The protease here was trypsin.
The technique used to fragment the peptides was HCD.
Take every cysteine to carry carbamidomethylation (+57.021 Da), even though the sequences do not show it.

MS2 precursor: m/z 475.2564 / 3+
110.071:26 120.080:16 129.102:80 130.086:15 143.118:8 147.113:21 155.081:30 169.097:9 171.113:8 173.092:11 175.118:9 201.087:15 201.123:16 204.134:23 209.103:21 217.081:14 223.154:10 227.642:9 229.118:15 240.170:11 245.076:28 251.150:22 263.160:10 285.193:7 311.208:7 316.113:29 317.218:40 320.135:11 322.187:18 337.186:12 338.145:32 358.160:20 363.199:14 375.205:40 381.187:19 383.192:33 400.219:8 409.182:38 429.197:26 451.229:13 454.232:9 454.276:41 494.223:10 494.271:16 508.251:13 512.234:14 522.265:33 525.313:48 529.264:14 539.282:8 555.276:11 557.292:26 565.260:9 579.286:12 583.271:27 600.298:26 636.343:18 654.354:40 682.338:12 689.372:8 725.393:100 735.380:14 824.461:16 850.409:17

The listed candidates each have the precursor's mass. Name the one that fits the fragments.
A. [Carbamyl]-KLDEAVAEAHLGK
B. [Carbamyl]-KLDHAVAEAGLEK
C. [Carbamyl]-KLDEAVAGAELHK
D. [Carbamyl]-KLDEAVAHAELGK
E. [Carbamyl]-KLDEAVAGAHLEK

Choice A, [Carbamyl]-KLDEAVAEAHLGK. Compare the matched b and y ions: 15 for A, 4 for B, 9 for C, 12 for D and 9 for E.

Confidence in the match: 99%
Ions assigned:
immonium H: 110.071
y1-18: 129.102
y1-17: 130.086
AV-28 internal: 143.118
y1: 147.113
AV internal: 171.113
EA-28 internal: 173.092
EA internal: 201.087
LD-28 internal: 201.123
y2: 204.134
AH internal: 209.103
DE-28 internal: 217.081
HL-28 internal: 223.154
y4^2: 227.642
LD internal: 229.118
DE internal: 245.076
HL internal: 251.150
y5^2: 263.160
b2: 285.193
DEA internal: 316.113
y3: 317.218
EAH-18 internal: 320.135
AHL internal: 322.187
EAH internal: 338.145
LDE internal: 358.160
y7^2: 363.199
b3-17: 383.192
b3: 400.219
AEAH internal: 409.182
LDEA internal: 429.197
EAHL internal: 451.229
y4: 454.276
b4-17: 512.234
y5: 525.313
b4: 529.264
b5-17: 583.271
b5: 600.298
y6-18: 636.343
y6: 654.354
b6-17: 682.338
y7: 725.393
y8: 824.461